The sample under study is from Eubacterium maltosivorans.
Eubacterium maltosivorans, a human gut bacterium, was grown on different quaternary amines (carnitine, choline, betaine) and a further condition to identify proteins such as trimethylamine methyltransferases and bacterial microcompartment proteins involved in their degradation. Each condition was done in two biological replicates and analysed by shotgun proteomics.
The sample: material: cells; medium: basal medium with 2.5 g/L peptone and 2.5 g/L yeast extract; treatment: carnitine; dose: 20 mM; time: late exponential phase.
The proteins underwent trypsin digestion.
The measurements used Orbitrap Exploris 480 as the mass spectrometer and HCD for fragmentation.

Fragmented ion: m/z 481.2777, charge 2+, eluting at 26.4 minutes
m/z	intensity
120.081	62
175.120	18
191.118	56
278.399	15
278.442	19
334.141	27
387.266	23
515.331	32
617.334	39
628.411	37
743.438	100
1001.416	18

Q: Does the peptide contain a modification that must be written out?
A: No, none.

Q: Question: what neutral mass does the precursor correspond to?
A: The m/z less the proton mass (1.00728), all multiplied by 2, is 960.541 Da.

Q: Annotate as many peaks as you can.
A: 175.120 = y1 | 387.266 = y3 | 515.331 = y4 | 628.411 = y5 | 743.438 = y6 | 334.141 = b3 | 191.118 = a2 | 120.081 = imm. F

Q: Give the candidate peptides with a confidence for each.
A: AFDIQIVR, 99%

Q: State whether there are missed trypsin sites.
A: There are none.

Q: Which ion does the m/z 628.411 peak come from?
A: The peak at m/z 628.411 is assigned to y5, which represents the last 5 residues (IQIVR), charge 1+.